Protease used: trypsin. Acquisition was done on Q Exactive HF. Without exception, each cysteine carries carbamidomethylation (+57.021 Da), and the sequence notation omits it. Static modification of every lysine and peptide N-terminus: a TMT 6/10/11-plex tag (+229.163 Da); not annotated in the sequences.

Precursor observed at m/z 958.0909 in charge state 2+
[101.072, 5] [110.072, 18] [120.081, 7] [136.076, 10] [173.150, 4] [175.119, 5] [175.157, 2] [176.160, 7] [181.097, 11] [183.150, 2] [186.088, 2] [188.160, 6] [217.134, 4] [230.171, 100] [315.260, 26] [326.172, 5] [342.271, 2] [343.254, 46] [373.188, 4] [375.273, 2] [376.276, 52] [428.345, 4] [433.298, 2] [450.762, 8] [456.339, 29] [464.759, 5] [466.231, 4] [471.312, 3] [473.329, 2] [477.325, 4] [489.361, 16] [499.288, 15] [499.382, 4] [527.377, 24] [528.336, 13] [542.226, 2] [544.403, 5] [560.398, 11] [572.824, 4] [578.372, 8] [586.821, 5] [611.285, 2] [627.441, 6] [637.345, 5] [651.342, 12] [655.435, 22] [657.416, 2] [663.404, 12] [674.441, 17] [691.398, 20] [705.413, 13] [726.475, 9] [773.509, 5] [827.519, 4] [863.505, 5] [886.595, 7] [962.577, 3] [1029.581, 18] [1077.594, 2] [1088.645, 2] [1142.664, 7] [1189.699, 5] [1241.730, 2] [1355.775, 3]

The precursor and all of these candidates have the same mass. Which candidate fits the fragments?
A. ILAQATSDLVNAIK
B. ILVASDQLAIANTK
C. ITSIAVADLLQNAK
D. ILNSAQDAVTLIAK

ILAQATSDLVNAIK, choice A. Counting the matched b and y ions gives 18 for A, 4 for B, 2 for C and 6 for D.

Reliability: 99%
Peaks accounted for: 230.171: tag ion | 376.276: y1 | 343.254: b1 | 456.339: b2 | 315.260: a1 | 527.377: b3 | 655.435: b4 | 1029.581: b8 | 674.441: y4 | 489.361: y2 | 560.398: y3 | 726.475: b5 | 1142.664: b9 | 886.595: y6 | 627.441: a4 | 773.509: y5 | 101.072: imm(Q) | 1189.699: y9 | 827.519: b6 | 428.345: a2 | 499.382: a3 | 1355.775: b11 | 186.088: internal NA | 1241.730: b10 | 657.416: y4-NH3 | 1088.645: y8